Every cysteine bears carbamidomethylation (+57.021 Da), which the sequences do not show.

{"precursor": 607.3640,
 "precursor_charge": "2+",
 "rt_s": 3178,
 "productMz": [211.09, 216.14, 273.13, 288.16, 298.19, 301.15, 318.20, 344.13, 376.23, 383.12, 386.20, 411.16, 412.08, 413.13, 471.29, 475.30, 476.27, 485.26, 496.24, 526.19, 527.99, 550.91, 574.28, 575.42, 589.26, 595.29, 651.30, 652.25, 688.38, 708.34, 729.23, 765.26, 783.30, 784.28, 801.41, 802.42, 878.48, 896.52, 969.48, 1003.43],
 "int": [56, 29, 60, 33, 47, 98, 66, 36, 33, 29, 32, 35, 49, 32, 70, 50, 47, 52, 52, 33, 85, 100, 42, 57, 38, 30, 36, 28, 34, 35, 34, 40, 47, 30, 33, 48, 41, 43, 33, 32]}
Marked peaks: nothing assigned
Best hit: no reliable match
Observed mass: 1212.713 Da

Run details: Species of origin: Bacillus subtilis subsp. subtilis NCIB 3610 = ATCC 6051 = DSM 10. The sample: strain: NCIB 3610; material: pellicle biofilm cells; time: 28 h. The proteins were cleaved with trypsin. The spectra were recorded with HCD fragmentation. MS2 resolution: low (0.5 m/z tolerance).